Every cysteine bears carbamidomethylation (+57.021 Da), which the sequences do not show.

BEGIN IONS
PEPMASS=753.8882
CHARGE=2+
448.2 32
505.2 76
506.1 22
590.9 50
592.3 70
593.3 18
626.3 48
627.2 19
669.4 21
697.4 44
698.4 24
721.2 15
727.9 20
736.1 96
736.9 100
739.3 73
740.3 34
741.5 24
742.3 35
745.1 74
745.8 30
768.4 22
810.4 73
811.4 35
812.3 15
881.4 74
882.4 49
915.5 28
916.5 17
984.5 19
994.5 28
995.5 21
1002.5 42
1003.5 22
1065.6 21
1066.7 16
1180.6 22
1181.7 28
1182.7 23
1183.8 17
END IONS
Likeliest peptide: VVDGAALAAFSGSWR - very strong, 99%
Modified residues: none | Elemental formula: C68H103N19O20 | Explained intensity: 70% | Backbone bonds with an ion: 8 of 14 | Protein: Dihydrolipoamide acetyltransferase component of pyruvate dehydrogenase complex (CHLRE_04g228350v5, A0A2K3DUS0) | Location: 600-614 | Organism: Chlamydomonas reinhardtii | Observed mass: 1505.762 Da | Residues the ladder does not order: V1-A5, S13-R15
Peak labels: y3 (448.2), y4 (505.2), y5 (592.3), y6 (739.3), y7 (810.4), y8 (881.4), y9 (994.5), y10 (1065.6), b7 (626.3), b8 (697.4), b9 (768.4), b10 (915.5), b11 (1002.5), b11-18 (984.5), a8 (669.4), parent-18(2+) (745.1), parent-17(2+) (745.8), y4 13C (506.1), y5 13C (593.3), b7 13C (627.2), b8 13C (698.4), y6 13C (740.3), y7 13C (811.4), y8 13C (882.4), b10 13C (916.5), y9 13C (995.5), b11 13C (1003.5), y10 13C (1066.7)

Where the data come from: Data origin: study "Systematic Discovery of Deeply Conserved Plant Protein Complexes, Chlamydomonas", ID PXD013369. The biological source of the sample is Chlamydomonas reinhardtii. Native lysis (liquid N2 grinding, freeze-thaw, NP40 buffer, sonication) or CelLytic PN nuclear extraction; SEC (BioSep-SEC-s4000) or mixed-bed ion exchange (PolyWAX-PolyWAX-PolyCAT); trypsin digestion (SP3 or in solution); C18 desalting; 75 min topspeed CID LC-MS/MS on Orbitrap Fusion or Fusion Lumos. Experimental condition: run type: fraction series; strain: UTEX 2337 (cell wall-less); material: whole cells; extract: nuclear extract (CelLytic PN kit); method: size exclusion fractionation (BioSep-SEC-s4000), Orbitrap Fusion; fraction: 14. Enzymatic digestion was performed using trypsin. The fragment scans are low resolution (about ±0.5 m/z).